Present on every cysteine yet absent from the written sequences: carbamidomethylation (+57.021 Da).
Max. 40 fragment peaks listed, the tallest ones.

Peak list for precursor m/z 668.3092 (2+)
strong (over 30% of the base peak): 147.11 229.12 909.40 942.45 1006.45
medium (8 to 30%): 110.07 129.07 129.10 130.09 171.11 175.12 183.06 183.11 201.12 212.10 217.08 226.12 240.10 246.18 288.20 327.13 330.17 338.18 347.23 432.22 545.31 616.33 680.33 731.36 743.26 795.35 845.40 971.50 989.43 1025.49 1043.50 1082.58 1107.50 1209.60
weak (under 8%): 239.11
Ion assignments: 147.11 y1 +K, 246.18 y2 +V, 347.23 y3 +T, 680.33 y6 +GM[+15.9949]E, 795.35 y7 +D, 909.40 y8 +N, 1006.45 y9 +P, 1107.50 y10 +T, 229.12 b2 +LD, 330.17 b3 +T, 129.10 y1-18, 130.09 y1-17, 616.33 y6-64, 731.36 y7-64, 845.40 y8-64, 942.45 y9-64, 989.43 y9-17, 1043.50 y10-64, 201.12 a2, 212.10 PN internal, 217.08 DT internal, 327.13 PND internal
Peptide call: LDTPNDGM[+15.9949]ETVK
Match probability: 99%
Mods: oxidation on M8
Monoisotopic mass: 1334.6024 Da
Backbone bonds with an ion: 8 of 11
Precursor neutral mass: 1334.604 Da

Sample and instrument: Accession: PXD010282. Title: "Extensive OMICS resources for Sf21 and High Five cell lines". The study's record names Spodoptera frugiperda and Trichoplusia ni. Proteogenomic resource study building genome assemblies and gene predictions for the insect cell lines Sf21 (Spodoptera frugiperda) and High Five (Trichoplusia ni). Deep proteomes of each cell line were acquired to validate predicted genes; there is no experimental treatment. Conditions of this sample: strain: Sf21; material: cells; extract: tryptic peptides, high pH reversed-phase prefractionated; method: MaxQuant Andromeda peak list, HCD FTMS. Proteins were proteolysed with trypsin. These are deconvoluted peaks, so an ion of higher charge, the precursor included, can appear at its 1+ m/z.